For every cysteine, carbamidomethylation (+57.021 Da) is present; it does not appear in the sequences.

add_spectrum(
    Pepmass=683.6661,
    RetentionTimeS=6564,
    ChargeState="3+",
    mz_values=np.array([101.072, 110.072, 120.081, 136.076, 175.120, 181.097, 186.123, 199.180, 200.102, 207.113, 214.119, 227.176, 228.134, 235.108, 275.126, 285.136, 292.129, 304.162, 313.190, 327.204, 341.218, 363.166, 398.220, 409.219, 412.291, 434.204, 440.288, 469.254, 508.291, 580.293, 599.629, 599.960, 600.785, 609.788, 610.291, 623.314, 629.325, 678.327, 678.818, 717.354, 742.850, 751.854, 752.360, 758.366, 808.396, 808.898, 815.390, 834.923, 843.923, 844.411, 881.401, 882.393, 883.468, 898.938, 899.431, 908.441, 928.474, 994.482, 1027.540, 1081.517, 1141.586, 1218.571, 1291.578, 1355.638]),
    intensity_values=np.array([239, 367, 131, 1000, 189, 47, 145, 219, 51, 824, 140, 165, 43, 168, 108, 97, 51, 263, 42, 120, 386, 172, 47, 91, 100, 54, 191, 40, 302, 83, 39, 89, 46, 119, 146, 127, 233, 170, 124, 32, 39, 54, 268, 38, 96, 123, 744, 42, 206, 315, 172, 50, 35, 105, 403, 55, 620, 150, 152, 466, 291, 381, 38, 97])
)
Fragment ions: 175.12 (y1) | 409.22 (y3) | 508.29 (y4) | 623.31 (y5) | 752.36 (y6) | 881.40 (y7) | 994.48 (y8) | 1081.52 (y9) | 1218.57 (y10) | 609.79 (y10++) | 1355.64 (y11) | 678.33 (y11++) | 751.85 (y12++) | 808.40 (y13++) | 843.92 (y14++) | 235.11 (b2) | 363.17 (b3) | 434.20 (b4) | 600.79 (y10-H2O++) | 742.85 (y12-H2O++) | 898.94 (y15-H2O++) | 899.43 (y15-NH3++) | 207.11 (a2) | 200.10 (int QA) | 275.13 (int HH) | 285.14 (int FH) | 292.13 (int YQ) | 398.22 (int LFH) | 469.25 (int ALFH) | 101.07 (imm. Q) | 110.07 (imm. H) | 120.08 (imm. F) | 136.08 (imm. Y) | 610.29 (y10++ isotope) | 808.90 (y13++ isotope)
Hits:
  AYQALFHHSLEEDVAYR	very strong
Modified residues: none | Elemental formula: C93H133N25O28 | Calculated monoisotopic mass: 2047.9752 Da | Intensity explained: 59% | Bonds covered: 14 of 16 | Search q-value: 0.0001 | Precursor neutral mass: 2047.976 Da | Order not shown by the fragments: A1-Y2, A15-Y16

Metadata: Digestion was done with trypsin. Data acquired on Q Exactive.